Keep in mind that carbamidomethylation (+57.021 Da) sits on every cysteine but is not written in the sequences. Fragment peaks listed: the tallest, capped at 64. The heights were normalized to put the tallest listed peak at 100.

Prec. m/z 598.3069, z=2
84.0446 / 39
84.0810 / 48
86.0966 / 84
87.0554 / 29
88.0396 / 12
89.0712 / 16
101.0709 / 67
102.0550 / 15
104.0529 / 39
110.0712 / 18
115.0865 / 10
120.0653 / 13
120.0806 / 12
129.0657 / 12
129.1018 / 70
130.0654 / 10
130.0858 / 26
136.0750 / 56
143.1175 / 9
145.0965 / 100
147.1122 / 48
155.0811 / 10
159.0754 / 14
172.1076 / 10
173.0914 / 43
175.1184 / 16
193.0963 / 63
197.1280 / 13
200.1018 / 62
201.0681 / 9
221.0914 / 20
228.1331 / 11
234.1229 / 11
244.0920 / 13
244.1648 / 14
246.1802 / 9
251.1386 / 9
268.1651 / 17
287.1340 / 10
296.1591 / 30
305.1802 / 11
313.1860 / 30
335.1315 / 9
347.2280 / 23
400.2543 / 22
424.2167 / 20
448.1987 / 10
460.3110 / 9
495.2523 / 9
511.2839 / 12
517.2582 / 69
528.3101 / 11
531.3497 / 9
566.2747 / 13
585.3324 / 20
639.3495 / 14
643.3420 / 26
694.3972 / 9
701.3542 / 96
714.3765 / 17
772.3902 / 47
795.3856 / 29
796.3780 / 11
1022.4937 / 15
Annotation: y7+ 701.3542, imm. L/I 86.0966, imm. Q 101.0709, y8+ 772.3902, a1+ 84.0446, internal-LAQ 313.1860, b3+ 296.1591, b4+ 424.2167, a3+ 268.1651, y1-H2O+ 102.0550, y2-H2O+ 159.0754, y1+ 120.0653, a2+ 197.1280, y5+ 448.1987, b5+ 495.2523
Sequence: [-17.0265]-QLAQAPRPSSGT (confidence 0.90)
Modifications: cyclisation to pyroglutamate on the N-terminus; Molecular formula: C50H82N16O18; Monoisotopic mass: 1194.5993 Da; Precursor error: -0.0 ppm; Matched intensity: 30%; Backbone bonds with an ion: 5 of 11; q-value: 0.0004; Neutral mass: 1194.599 Da; Residues the ladder does not order: Q1-A3, P6-R7, P8-G11

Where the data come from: Sampled organism(s): Nitrospira moscoviensis. Sample conditions: run type: fraction series; strain: M-1; genome: NZ_CP011801.1; material: cells; medium: NOB mineral salts medium with nitrite; setting: membrane bioreactor, steady state; extract: soluble protein fraction, high pH reversed-phase fractionated; fraction: high pH fraction 3. Cleaved with trypsin. The instrument in this experiment was Q Exactive.